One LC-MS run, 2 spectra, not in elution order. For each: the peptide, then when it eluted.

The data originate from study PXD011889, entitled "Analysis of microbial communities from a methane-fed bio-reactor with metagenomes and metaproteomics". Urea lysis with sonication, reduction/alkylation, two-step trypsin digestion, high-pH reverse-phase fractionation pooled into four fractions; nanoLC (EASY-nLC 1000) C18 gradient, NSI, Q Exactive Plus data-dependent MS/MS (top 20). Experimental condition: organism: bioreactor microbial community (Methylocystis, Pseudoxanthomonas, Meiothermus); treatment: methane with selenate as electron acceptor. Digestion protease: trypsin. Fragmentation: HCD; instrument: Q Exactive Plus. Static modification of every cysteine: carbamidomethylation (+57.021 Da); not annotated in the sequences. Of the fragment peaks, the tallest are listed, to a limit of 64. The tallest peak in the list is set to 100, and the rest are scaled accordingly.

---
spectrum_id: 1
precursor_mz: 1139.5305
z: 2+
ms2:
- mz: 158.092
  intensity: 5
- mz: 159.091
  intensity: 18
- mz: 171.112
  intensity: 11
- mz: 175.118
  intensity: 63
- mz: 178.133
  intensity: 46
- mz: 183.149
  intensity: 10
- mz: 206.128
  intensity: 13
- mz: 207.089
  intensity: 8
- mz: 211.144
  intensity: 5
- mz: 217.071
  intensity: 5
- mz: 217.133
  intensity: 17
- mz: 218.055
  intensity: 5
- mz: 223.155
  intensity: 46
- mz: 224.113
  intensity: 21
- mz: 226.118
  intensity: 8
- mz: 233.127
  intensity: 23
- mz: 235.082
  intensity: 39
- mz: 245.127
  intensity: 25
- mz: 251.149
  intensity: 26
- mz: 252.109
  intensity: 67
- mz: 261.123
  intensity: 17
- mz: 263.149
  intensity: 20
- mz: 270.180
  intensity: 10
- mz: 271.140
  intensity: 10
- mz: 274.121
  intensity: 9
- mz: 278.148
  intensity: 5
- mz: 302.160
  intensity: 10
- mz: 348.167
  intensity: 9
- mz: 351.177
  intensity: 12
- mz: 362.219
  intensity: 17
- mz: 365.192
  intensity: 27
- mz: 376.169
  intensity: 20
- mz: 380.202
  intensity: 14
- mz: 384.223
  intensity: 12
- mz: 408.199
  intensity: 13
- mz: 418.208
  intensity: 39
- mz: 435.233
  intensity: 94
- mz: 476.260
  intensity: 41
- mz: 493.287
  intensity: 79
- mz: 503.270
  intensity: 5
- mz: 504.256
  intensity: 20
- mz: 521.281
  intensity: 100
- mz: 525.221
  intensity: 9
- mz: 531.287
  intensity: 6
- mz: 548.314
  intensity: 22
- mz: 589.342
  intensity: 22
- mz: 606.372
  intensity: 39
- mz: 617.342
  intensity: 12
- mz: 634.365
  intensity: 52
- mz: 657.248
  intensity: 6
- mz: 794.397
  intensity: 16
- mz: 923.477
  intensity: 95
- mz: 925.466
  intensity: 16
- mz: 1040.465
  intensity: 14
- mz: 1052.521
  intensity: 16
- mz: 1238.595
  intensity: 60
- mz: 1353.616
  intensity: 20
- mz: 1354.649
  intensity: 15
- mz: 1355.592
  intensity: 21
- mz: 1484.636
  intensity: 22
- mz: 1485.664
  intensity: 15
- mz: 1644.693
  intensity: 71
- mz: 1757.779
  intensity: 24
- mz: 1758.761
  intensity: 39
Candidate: LGVNHICMDWEPFMLPYR (confidence 0.99)
Identified fragments: [(521.281, "b5"), (923.477, "y7"), (435.233, "y3"), (493.287, "a5"), (1644.693, "y12"), (252.109, "NH internal"), (175.118, "y1"), (1238.595, "y9"), (634.365, "b6"), (223.155, "HI-CO internal"), (418.208, "y3-NH3"), (606.372, "a6"), (365.192, "NHI internal"), (251.149, "HI internal"), (245.127, "PF internal"), (1757.779, "y13"), (233.127, "PY-CO internal"), (548.314, "y4"), (1355.592, "b11"), (224.113, "NH-CO internal"), (376.169, "PFM internal"), (504.256, "b5-NH3"), (1353.616, "y10"), (159.091, "W immonium"), (261.123, "PY internal"), (217.133, "PF-CO internal"), (1052.521, "y8"), (794.397, "b7"), (1040.465, "b9"), (408.199, "GVNH internal"), (384.223, "b4"), (351.177, "VNH internal"), (617.342, "b6-NH3"), (171.112, "b2"), (271.140, "GVN internal"), (183.149, "LP-CO internal"), (270.180, "b3"), (274.121, "IC internal"), (525.221, "NHIC internal"), (531.287, "y4-NH3"), (211.144, "LP internal"), (158.092, "y1-NH3"), (503.270, "b5-H2O")]
RT: 52.0 min

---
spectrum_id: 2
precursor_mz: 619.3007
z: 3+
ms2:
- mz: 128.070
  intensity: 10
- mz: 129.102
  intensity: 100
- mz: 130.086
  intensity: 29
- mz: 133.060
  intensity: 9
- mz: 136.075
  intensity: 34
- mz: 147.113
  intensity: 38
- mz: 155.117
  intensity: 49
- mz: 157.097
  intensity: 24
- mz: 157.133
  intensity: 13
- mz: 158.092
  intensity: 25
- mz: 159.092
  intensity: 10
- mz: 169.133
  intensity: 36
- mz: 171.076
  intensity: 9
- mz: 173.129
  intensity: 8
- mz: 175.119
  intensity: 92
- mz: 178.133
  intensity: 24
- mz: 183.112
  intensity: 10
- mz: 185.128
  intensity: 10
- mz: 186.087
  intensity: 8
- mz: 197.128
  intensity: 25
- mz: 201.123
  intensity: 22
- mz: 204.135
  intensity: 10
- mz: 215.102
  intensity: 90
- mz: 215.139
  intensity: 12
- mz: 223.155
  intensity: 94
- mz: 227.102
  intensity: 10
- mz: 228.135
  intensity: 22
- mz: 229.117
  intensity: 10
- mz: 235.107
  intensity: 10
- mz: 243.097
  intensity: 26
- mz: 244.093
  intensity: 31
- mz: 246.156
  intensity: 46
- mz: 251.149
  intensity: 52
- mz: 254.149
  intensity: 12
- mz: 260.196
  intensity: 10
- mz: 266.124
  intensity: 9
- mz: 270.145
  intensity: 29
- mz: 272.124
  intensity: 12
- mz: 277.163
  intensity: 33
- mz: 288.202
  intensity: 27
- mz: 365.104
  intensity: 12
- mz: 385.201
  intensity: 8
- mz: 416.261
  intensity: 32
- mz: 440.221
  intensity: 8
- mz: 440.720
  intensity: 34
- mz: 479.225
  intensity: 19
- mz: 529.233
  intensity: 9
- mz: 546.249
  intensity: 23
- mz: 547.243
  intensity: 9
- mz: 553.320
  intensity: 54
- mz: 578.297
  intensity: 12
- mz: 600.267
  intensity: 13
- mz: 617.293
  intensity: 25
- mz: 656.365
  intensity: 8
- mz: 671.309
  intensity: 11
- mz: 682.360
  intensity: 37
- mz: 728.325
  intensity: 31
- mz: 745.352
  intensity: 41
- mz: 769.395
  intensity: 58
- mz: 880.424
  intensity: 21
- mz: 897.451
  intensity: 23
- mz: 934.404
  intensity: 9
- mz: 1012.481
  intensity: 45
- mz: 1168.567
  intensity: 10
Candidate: [Delta:H(2)C(2)]-KDFEAAGVDQSEHQIR (confidence 0.90)
Identified fragments: [(129.102, "GV-CO internal"), (175.119, "y1"), (215.102, "VD internal"), (769.395, "y6"), (553.320, "y4"), (155.117, "b1"), (1012.481, "y8"), (745.352, "b7"), (682.360, "y5"), (440.720, "y7-NH3++"), (277.163, "y4++"), (416.261, "y3"), (728.325, "b7-NH3"), (244.093, "DQ internal"), (270.145, "b2"), (288.202, "y2"), (158.092, "y1-NH3"), (617.293, "b5"), (157.097, "GV internal"), (546.249, "b4"), (897.451, "y7"), (228.135, "AGV internal"), (880.424, "y7-NH3"), (600.267, "b5-NH3"), (272.124, "EAA internal"), (671.309, "b6-NH3"), (1168.567, "y10"), (529.233, "b4-NH3"), (266.124, "HQ internal"), (385.201, "y6++"), (440.221, "y7-H2O++")]
RT: 22.1 min